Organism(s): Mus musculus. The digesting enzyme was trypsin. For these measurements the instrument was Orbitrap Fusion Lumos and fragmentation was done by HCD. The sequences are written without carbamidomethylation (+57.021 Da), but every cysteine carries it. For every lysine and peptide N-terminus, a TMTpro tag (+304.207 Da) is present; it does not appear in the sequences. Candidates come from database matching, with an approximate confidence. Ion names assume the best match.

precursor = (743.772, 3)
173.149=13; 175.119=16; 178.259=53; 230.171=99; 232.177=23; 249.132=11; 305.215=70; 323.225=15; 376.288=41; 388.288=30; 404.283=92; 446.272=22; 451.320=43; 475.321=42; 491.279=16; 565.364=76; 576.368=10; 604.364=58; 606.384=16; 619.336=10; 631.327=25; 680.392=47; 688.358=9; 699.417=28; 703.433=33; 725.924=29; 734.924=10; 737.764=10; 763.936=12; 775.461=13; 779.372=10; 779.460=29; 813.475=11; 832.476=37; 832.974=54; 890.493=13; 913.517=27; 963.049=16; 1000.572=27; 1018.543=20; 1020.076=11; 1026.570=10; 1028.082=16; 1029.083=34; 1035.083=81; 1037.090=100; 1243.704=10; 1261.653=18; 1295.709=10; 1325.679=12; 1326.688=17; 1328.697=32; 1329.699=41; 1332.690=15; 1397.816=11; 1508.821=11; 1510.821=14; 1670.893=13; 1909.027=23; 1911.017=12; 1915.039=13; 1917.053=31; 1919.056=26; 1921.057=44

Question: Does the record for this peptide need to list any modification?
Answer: No, nothing to report.

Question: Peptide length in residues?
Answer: 12 residues long.

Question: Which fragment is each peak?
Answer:
* 451.320 = y1 +K
* 565.364 = y2 +N
* 680.392 = y3 +D
* 779.460 = y4 +V
* 606.384 = y5²⁺ +K
* 1397.816 = y7 +GE
* 699.417 = y7²⁺
* 763.936 = y8²⁺ +E
* 813.475 = y9²⁺ +V
* 913.517 = y11²⁺ +AE
* 404.283 = b1 +V
* 475.321 = b2 +A
* 604.364 = b3 +E
* 703.433 = b4 +V
* 832.476 = b5 +E
* 1018.543 = b7 +GE
* 725.924 = b8²⁺ +K
* 775.461 = b9²⁺ +V
* 832.974 = b10²⁺ +D
* 376.288 = a1
* 576.368 = a3
* 737.764 = prec-H2O³⁺
* 305.215 = intact tag

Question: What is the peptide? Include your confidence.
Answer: VAEVEGEKVDNK
Estimated confidence: 99%
Other contenders: none